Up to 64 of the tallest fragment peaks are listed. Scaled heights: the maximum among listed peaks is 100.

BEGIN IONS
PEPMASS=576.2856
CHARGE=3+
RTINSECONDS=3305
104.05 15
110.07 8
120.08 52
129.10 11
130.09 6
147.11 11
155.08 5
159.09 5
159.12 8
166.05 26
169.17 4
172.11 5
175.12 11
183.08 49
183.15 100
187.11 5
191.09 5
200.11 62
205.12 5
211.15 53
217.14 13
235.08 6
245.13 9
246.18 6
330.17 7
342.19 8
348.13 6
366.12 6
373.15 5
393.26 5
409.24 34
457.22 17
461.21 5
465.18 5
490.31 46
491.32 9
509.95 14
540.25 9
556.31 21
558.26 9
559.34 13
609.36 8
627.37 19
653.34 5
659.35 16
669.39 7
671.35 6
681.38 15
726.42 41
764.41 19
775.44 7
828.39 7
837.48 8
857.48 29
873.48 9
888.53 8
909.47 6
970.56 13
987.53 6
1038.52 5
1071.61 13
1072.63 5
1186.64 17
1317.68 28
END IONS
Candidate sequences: {"M[Oxidation]SMVFQNFGLFPHR": 0.80, "MSM[Oxidation]VFQNFGLFPHR": 0.15}
Observed mass: 1725.835 Da
Ion assignments, taking the likeliest candidate: 104.05: immonium M; 110.07: immonium H; 120.08: immonium F; 175.12: y1; 205.12: y3 2+; 235.08: b2; 366.12: b3; 409.24: y3; 465.18: b4; 556.31: y4; 669.39: y5; 726.42: y6; 873.48: y7; 987.53: y8
Probable co-eluting peptide: AQPIMDTIMVHPFVK, 3+, precursor 576.31. Ions: 147.11: y1; 200.11: b2; 246.18: y2; 393.26: y3; 490.31: y4; 627.37: y5; 857.48: y7; 970.56: y8; 1071.61: y9; 1186.64: y10; 1317.68: y11

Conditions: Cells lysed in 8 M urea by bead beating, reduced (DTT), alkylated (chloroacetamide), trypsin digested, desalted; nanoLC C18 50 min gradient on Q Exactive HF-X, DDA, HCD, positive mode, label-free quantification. Conditions of this sample: material: bacterial cells; medium: meat simulation medium; time: exponential growth phase. The digestion used trypsin. Precursors were fragmented using HCD; instrument: Q Exactive HF-X.